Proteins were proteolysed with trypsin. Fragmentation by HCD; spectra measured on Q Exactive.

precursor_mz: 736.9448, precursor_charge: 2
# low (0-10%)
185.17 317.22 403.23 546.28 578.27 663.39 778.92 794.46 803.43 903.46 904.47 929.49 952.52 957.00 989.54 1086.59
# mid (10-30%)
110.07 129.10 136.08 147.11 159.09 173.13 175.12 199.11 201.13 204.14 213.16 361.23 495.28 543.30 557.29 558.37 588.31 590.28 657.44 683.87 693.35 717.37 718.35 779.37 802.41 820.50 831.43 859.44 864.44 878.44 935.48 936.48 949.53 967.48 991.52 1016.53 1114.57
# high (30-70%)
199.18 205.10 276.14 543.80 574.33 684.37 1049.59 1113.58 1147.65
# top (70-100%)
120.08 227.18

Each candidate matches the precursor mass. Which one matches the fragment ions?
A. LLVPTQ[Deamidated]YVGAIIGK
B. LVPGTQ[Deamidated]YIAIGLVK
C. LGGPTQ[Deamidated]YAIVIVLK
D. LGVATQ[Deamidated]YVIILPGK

LLVPTQ[Deamidated]YVGAIIGK (A). For the b and y ions, the match counts are 10 for A, 2 for B, 2 for C and 2 for D.

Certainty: 0.99
What each peak is: {"147.11": "y1", "204.14": "y2", "317.22": "y3", "558.37": "y6", "657.44": "y7", "820.50": "y8", "949.53": "y9", "1147.65": "y11", "574.33": "y11 2+", "227.18": "b2", "129.10": "y1-H2O", "199.18": "a2", "136.08": "Imm-Y"}